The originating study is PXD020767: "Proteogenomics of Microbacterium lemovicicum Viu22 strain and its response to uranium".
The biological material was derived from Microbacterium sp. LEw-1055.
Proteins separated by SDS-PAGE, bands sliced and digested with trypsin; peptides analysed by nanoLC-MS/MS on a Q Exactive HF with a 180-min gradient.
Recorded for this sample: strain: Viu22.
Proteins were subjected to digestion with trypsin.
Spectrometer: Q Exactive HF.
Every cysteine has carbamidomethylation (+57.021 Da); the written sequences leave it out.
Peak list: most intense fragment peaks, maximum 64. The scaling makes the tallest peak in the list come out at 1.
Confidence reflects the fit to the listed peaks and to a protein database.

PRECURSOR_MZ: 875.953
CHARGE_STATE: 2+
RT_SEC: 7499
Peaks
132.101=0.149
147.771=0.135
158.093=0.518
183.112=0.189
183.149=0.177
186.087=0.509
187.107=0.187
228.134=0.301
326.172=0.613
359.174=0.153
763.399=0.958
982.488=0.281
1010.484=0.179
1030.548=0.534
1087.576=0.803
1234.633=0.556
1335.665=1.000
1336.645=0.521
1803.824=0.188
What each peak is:
132.101	y1 +L
763.399	y7
1030.548	y10 +PGI
1087.576	y11 +G
1234.633	y12 +F
228.134	b3 +GAV
1335.665	b14
158.093	int. NA-CO
186.087	int. NA
187.107	int. VS
359.174	int. FGPG
Interpretation: GAVSTTFGPGIPLDVNAL + a sodium ion in place of a proton (+21.982 Da) (site open)
How sure: possible
Observed mass: 1749.891 Da